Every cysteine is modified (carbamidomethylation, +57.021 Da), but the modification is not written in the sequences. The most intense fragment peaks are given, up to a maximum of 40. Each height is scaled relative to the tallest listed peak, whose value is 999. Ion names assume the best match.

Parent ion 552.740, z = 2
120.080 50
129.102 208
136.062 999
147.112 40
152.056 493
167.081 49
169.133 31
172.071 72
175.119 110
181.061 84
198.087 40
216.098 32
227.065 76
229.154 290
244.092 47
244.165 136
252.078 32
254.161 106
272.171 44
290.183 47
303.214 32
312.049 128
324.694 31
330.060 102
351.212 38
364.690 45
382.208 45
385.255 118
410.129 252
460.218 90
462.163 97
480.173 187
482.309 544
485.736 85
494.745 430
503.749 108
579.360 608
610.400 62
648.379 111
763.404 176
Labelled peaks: y5+ = 579.36, y4+ = 482.31, y2+ = 229.15, y7-H3PO4+ = 763.40, y3+ = 385.26, y6-H3PO4+ = 648.38, parent-H3PO4++ = 503.75, b2-NH3+ = 227.07, b2+ = 244.09, y5++ = 290.18, y7-H3PO4++ = 382.21, internal PPR = 351.21, a2+ = 216.10, y6-H3PO4++ = 324.69
What it could be:
1. QDDS[Phospho]PPRPI (high, 99%)
Chemical formula: C43H70N13O19P; Theoretical neutral mass: 1103.4649 Da; Bonds covered: 5 of 8; Source protein: GPALPP motifs-containing protein 1 (GPALPP1, Q8IXQ4); Species: Homo sapiens; Precursor neutral mass: 1103.465 Da; Termini: one end was not made by the enzyme; Residues whose order the peaks leave open: Q1-D2, D3-S4, P8-I9

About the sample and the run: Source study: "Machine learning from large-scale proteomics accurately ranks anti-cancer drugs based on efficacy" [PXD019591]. Organism of origin: Homo sapiens. Experimental condition: material: cancer cell line. For digestion, trypsin was used. Acquisition was done on Q Exactive Plus.